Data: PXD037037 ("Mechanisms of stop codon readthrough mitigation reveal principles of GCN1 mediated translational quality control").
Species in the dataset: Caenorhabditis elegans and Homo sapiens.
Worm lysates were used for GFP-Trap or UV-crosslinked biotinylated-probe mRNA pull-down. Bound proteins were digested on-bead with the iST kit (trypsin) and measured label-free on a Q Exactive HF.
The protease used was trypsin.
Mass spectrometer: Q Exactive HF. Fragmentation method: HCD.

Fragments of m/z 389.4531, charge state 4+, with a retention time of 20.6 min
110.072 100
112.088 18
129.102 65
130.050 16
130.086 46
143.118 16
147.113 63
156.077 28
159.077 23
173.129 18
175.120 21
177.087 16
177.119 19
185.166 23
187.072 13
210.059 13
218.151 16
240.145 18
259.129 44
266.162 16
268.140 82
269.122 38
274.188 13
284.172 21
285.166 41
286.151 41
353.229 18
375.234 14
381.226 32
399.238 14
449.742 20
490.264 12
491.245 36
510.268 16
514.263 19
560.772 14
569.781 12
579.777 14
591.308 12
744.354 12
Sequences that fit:
1. ERIEESREELHK (near certain)
Monoisotopic mass: 1553.7798 Da; Backbone bonds with an ion: 8 of 11; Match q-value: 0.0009; Observed mass: 1553.783 Da; Stretches of unproven order: E1-R2, R7-E9
Matched peaks:
110.072 100 imm H
112.088 18 imm R-NH3
129.102 65 y1-H2O
130.050 16 none
130.086 46 y1-NH3
143.118 16 none
147.113 63 y1
156.077 28 none
159.077 23 none
173.129 18 none
175.120 21 none
177.087 16 none
177.119 19 none
185.166 23 none
187.072 13 none
210.059 13 none
218.151 16 none
240.145 18 none
259.129 44 none
266.162 16 y2-H2O
268.140 82 b2-H2O
269.122 38 b2-NH3
274.188 13 none
284.172 21 y2
285.166 41 none
286.151 41 b2
353.229 18 none
375.234 14 none
381.226 32 b3-H2O
399.238 14 b3
449.742 20 y7++
490.264 12 none
491.245 36 none
510.268 16 b4-H2O
514.263 19 y8++
560.772 14 none
569.781 12 y9-H2O++
579.777 14 b9++
591.308 12 none
744.354 12 b6